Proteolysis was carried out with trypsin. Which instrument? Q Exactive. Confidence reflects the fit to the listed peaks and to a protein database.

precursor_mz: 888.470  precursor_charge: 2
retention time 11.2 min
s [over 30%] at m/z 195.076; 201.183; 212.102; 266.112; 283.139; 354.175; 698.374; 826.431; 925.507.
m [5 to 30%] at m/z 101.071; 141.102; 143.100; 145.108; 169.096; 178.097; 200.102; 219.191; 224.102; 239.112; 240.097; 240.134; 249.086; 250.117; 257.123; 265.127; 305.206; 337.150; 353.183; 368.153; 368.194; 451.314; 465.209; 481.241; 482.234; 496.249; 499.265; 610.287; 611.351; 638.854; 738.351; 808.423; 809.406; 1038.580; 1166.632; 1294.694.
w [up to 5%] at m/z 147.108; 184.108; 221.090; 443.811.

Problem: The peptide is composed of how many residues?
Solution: 13 amino acid residues.

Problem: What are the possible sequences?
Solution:
1. NPAAQQQLVQSC[+57.0215]K[+304.2054]: almost certain

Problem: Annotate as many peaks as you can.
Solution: Imm-Q = 101.071, internal PA-CO = 141.102, internal PA = 169.096, a(2) = 184.108, b(2)-NH3 = 195.076, internal AQ = 200.102, b(2) = 212.102, internal PAA = 240.134, internal QQ = 257.123, b(3)-H2O = 265.127, b(3)-NH3 = 266.112, b(3) = 283.139, b(4)-NH3 = 337.150, b(4) = 354.175, y(1) = 451.314, b(5)-NH3 = 465.209, b(5) = 482.234, internal PAAQQ = 496.249, b(6) = 610.287, y(2) = 611.351, y(8)-H2O++ = 638.854, y(3) = 698.374, b(7) = 738.351, y(4)-H2O = 808.423, y(4)-NH3 = 809.406, y(4) = 826.431, y(5) = 925.507, y(6) = 1038.580, y(7) = 1166.632, y(8) = 1294.694